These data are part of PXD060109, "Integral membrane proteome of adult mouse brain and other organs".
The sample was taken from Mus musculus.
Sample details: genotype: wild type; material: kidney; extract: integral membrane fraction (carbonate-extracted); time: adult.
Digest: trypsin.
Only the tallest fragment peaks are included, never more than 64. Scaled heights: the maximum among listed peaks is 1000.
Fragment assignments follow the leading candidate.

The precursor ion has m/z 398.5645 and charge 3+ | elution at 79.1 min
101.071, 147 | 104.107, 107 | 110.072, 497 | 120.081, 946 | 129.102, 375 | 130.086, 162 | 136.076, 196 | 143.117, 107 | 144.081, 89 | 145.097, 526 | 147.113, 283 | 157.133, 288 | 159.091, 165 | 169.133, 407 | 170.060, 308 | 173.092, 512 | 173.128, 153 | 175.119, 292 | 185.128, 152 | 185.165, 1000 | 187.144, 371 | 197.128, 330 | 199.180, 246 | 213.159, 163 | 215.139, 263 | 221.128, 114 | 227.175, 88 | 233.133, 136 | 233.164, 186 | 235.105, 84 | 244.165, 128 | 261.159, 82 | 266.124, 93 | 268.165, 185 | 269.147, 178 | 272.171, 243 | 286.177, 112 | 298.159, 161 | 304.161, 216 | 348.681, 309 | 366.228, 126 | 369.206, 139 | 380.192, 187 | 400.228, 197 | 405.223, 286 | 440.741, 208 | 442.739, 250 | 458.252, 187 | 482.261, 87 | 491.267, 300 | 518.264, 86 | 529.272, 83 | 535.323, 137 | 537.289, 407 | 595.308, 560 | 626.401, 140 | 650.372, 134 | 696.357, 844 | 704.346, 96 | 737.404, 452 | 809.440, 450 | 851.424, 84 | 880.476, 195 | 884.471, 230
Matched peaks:
imm. Q: 101.071
imm. H: 110.072
imm. F: 120.081
a2: 169.133
y1: 175.119
b2: 197.128
y4²⁺: 269.147
y2: 272.171
y6²⁺: 369.206
y3: 400.228
y7²⁺: 442.739
y4: 537.289
y5: 650.372
y6: 737.404
y7: 884.471
Candidate: T[Dehydrated]IIFSIHQPR
Chance of being right: 80%
Neutral mass: 1192.672 Da